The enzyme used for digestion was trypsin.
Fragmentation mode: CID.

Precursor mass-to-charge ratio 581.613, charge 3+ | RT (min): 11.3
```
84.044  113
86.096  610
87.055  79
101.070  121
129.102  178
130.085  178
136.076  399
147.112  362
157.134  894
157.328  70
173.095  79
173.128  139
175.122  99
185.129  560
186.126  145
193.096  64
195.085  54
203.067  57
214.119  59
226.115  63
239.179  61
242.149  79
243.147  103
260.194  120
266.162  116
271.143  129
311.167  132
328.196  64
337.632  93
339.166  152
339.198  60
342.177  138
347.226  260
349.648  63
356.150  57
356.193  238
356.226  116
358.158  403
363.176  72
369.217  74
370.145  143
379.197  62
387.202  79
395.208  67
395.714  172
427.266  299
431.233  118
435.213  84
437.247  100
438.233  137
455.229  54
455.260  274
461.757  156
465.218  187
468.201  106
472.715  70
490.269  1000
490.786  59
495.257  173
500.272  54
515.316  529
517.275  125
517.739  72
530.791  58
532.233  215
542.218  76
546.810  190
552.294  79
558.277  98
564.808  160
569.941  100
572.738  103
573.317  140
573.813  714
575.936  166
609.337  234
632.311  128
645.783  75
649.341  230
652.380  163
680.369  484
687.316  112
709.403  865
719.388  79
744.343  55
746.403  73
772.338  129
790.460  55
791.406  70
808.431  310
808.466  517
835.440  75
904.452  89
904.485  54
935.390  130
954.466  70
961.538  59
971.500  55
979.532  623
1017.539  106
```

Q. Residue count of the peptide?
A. 15 residues long.

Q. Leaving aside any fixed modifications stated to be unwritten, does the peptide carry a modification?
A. No, none.

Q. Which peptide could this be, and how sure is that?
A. SDNRNQGYQATAYVR
Match probability: 99%

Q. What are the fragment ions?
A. imm(Q-NH3) 84.044; imm(N) 87.055; imm(Q) 101.070; imm(Y) 136.076; y1+ 175.122; b2+ 203.067; b6-NH3++ 349.648; b6++ 358.158; y7-H2O++ 395.714; y3+ 437.247; b8++ 468.201; b9++ 532.233; precursor-NH3+++ 575.936; y5+ 609.337; y6+ 680.369; a7+ 744.343; b7+ 772.338; y7-NH3+ 791.406; y7+ 808.431; b8+ 935.390; y8-NH3+ 954.466; y8+ 971.500
Further peaks fit a co-eluting peptide: ALGNVGHPASIK, charge 2, m/z 582.33; its peaks: y1+ 147.112; b2+ 185.129; b3+ 242.149; y3+ 347.226; b4+ 356.193; b5+ 455.260; y5+ 515.316; b7+ 649.341; y6+ 652.380; y7+ 709.403; y8+ 808.466; y10+ 979.532